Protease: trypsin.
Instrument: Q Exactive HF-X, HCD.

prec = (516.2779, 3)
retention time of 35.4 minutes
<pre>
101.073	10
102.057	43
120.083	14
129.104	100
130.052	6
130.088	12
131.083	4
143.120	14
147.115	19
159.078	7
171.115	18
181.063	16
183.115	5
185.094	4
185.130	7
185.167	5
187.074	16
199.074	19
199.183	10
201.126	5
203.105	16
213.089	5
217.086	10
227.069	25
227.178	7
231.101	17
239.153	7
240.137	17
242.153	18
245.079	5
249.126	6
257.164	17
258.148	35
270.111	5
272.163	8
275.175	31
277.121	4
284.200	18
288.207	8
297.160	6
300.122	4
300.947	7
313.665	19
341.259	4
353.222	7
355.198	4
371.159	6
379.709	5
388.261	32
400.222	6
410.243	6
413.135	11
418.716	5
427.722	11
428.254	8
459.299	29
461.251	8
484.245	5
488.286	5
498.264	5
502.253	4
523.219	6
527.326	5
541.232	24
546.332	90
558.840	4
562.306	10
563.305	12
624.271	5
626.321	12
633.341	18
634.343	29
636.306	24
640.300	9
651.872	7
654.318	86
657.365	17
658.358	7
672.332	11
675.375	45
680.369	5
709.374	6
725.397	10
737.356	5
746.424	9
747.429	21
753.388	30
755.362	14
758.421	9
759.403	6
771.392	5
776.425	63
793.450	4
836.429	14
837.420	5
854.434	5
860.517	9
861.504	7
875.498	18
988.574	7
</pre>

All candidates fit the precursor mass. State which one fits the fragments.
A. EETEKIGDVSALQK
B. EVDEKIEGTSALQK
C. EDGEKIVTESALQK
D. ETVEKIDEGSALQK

C = EDGEKIVTESALQK. In terms of matched b and y ions, the counts are 6 for A, 6 for B, 14 for C and 7 for D.

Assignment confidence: 0.99
Assigned peaks: 147.12 = y1, 275.18 = y2, 388.26 = y3, 459.30 = y4, 546.33 = y5, 675.38 = y6, 776.43 = y7, 875.50 = y8, 988.57 = y9, 558.84 = y10++, 651.87 = y12++, 245.08 = b2, 672.33 = b6, 771.39 = b7, 129.10 = y1-H2O, 130.09 = y1-NH3, 257.16 = y2-H2O, 258.15 = y2-NH3, 657.37 = y6-H2O, 658.36 = y6-NH3, 758.42 = y7-H2O, 759.40 = y7-NH3, 379.71 = y7-H2O++, 227.07 = b2-H2O, 413.14 = b4-H2O, 541.23 = b5-H2O, 654.32 = b6-H2O, 753.39 = b7-H2O, 854.43 = b8-H2O, 427.72 = b8-H2O++, 102.06 = a1, 217.09 = a2, 131.08 = SA-CO internal, 159.08 = SA internal, 183.12 = VT-H2O internal, 185.13 = AL internal, 187.07 = GE internal, 201.13 = VT internal, 203.11 = TE-CO internal, 213.09 = TE-H2O internal, 231.10 = TE internal, 242.15 = LQ internal, 272.16 = SAL internal, 341.26 = KIV internal, 400.22 = SALQ internal, 428.25 = GEKI internal, 101.07 = imm(Q)
Likely also present: AVIIATGASAR (2+), giving 171.12 = b2, 284.20 = b3, 461.25 = y5, 633.34 = y7, 746.42 = y8